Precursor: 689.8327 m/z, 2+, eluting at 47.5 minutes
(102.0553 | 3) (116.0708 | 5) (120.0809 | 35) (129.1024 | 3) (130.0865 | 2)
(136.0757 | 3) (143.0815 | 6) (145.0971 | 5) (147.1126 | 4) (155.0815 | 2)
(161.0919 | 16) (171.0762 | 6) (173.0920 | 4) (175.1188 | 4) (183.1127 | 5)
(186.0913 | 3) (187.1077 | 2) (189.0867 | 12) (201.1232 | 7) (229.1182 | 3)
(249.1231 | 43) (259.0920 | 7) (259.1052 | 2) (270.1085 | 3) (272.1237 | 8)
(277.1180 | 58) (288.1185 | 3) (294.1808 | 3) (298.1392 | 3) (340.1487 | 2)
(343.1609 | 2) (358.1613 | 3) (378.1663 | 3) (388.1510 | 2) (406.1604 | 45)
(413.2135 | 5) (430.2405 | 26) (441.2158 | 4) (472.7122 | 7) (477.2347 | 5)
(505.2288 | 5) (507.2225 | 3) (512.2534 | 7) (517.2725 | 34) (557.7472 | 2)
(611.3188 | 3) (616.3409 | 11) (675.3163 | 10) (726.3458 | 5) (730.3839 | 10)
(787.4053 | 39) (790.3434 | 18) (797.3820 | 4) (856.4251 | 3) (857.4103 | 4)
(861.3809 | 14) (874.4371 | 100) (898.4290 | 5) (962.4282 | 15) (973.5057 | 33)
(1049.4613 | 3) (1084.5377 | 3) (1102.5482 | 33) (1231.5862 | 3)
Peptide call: FEEVSGNVSPGTR
Confidence in the match: confident
Other candidates: none
Formula: C58H91N17O22
Theoretical neutral mass: 1377.6525 Da
Stretches of unproven order: P10-T12
Ion assignments: {"y9": 874.4371, "b2": 277.1180, "b3": 406.1604, "a2": 249.1231, "y8": 787.4053, "immonium F": 120.0809, "y5": 517.2725, "y11": 1102.5482, "y10": 973.5057, "y4": 430.2405, "y6": 616.3409, "y7": 730.3839, "internal EE": 259.0920, "internal EV-28": 201.1232, "y4-17": 413.2135, "b4": 505.2288, "a4": 477.2347, "y9-17": 857.4103, "y1": 175.1188, "internal EV": 229.1182, "y11-18": 1084.5377, "y9-18": 856.4251, "y12": 1231.5862, "internal EEV": 358.1613, "immonium E": 102.0553, "a3": 378.1663, "b2-18": 259.1052, "internal PG": 155.0815, "internal SPGT": 343.1609, "internal EEV-18": 340.1487, "b3-18": 388.1510, "internal VS": 187.1077}

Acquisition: In terms of species, the sample is from Homo sapiens. Precursor fragmentation: HCD.